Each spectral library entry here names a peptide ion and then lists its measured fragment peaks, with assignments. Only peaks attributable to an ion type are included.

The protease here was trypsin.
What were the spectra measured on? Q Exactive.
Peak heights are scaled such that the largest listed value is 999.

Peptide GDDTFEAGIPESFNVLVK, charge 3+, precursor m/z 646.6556
[
147.113=259 [y1]
173.055=93 [b2]
199.109=341 [int. PE-28]
227.103=306 [int. PE]
235.108=47 [int. SF]
246.181=120 [y2]
249.123=105 [int. TF]
258.108=94 [int. EAG]
277.118=122 [int. FE]
288.085=77 [b3]
359.265=112 [y3]
371.121=49 [b4-18]
389.131=52 [b4]
448.221=128 [int. SFNV]
507.789=161 [y9-18^2]
516.792=975 [y9^2]
518.189=48 [b5-18]
572.379=113 [y5]
575.244=103 [int. PESFN]
665.242=55 [b6]
674.320=237 [int. PESFNV]
775.294=138 [b8-18]
793.298=150 [b8]
806.479=664 [y7]
888.370=48 [b9-18]
906.385=52 [b9]
935.525=371 [y8]
1032.577=999 [y9]
]
Match confidence: almost certain

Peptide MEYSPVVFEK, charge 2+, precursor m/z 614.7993
[
102.056=57 [Imm-E]
104.054=980 [Imm-M]
120.082=62 [Imm-F]
129.103=223 [y1-18]
130.087=97 [y1-17]
136.076=324 [Imm-Y]
147.114=253 [y1]
169.135=69 [int. PV-28]
197.129=102 [int. PV]
223.109=75 [int. YS-28]
233.096=999 [a2]
251.104=101 [int. YS]
258.146=77 [y2-18]
261.092=935 [b2]
276.157=74 [y2]
284.162=69 [int. SPV]
296.198=159 [int. PVV]
359.712=162 [y6^2]
383.231=85 [int. SPVV]
423.226=369 [y3]
424.155=99 [b3]
447.226=52 [int. YSPV]
522.295=271 [y4]
621.364=63 [y5]
718.415=583 [y6]
805.452=415 [y7]
968.516=637 [y8]
1097.555=228 [y9]
]
Match confidence: almost certain

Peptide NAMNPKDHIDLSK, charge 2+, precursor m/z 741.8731
[
104.054=457 [Imm-M]
129.103=451 [y1-18]
147.113=311 [y1]
158.093=458 [a2]
186.088=875 [b2]
234.146=576 [y2]
317.130=571 [b3]
347.231=395 [y3]
431.173=182 [b4]
462.258=254 [y4]
511.201=188 [b5-17]
526.794=228 [y9^2]
568.767=450 [b10^2]
583.815=149 [y10^2]
649.335=288 [y11^2]
684.860=223 [y12^2]
712.404=300 [y6]
733.366=435 [parent-17^2]
827.427=201 [y7]
1052.581=999 [y9]
1136.525=224 [b10]
1166.612=342 [y10]
]
Match confidence: almost certain

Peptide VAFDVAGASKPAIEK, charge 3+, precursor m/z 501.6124
[
120.081=634 [Imm-F]
129.103=175 [y1-18]
130.087=75 [y1-17]
143.119=999 [a2]
147.114=205 [y1]
169.098=58 [int. PA]
171.114=631 [b2]
187.109=185 [int. DV-28]
191.119=160 [int. AF-28]
215.104=135 [int. DV]
216.135=61 [int. SK]
219.114=108 [int. AF]
235.109=103 [int. FD-28]
258.146=117 [y2-18]
263.104=462 [int. FD]
276.157=129 [y2]
286.142=62 [int. DVA]
334.141=401 [int. AFD]
343.161=34 [int. DVAG]
362.173=184 [int. FDV]
389.240=46 [y3]
411.227=66 [int. PAIE]
433.210=106 [b4]
450.763=196 [y9^2]
486.282=417 [y10^2]
535.817=260 [y11^2]
539.323=42 [y5-18]
557.332=507 [y5]
593.330=298 [y12^2]
666.865=286 [y13^2]
685.429=92 [y6]
702.383=190 [y14^2]
772.461=225 [y7]
843.497=137 [y8]
900.519=664 [y9]
971.556=564 [y10]
1070.629=89 [y11]
1185.654=60 [y12]
]
Match confidence: almost certain